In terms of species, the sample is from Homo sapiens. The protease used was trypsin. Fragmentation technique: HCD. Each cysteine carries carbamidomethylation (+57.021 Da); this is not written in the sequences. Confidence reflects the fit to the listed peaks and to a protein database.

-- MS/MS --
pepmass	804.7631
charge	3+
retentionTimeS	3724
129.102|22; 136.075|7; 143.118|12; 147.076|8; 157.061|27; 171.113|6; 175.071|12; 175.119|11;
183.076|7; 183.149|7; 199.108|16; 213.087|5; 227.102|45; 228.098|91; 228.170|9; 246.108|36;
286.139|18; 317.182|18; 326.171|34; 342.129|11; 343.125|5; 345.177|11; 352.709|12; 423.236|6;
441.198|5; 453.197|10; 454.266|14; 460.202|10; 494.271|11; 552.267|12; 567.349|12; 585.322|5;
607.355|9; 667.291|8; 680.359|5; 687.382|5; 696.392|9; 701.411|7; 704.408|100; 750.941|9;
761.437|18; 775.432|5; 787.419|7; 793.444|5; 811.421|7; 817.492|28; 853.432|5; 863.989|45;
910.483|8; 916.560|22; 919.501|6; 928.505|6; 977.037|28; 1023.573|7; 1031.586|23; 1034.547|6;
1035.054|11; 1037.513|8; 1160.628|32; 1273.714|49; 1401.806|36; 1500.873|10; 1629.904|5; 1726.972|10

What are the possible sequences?
SSAVDPEPQ[Deamidated]VKLEDVLPLAFTR (almost certain)

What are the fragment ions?
y6 (704.408); b3-H2O (228.098); y11 (1273.714); y15^2+ (863.989); int PE (227.102); b3 (246.108); y12 (1401.806); int PQ[Deamidated]V (326.171); y10 (1160.628); y17^2+ (977.037); y7 (817.492); b2-H2O (157.061); y9 (1031.586); y8 (916.560); a4 (317.182); int AVD (286.139); int PE-CO (199.108); int PQ[Deamidated]VK (454.266); int AV-CO (143.118); int PEPQ[Deamidated]V (552.267); int PQ[Deamidated]VKL (567.349); b2 (175.071); y6^2+ (352.709); y4 (494.271); y18^2+ iso1 (1035.054); y1 (175.119); int DPE (342.129); b4 (345.177); b5 (460.202); y15 (1726.972); y13 (1500.873); int PEPQ[Deamidated] (453.197); int VK (228.170); y5 (607.355); int PQ[Deamidated]VKLE (696.392); y13^2+ (750.941); a2 (147.076); y12^2+ (701.411); y3 (423.236); int AV (171.113); y16-H2O^2+ (919.501); y18^2+ (1034.547); y16^2+ (928.505); int DP (213.087); int VDPE (441.198); y6-NH3 (687.382); int PEPQ[Deamidated]VK (680.359)

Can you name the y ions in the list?
y1, y3, y4, y5, y6, y7, y8, y9, y10, y11, y12, y13, y15, y16, y17 and y18.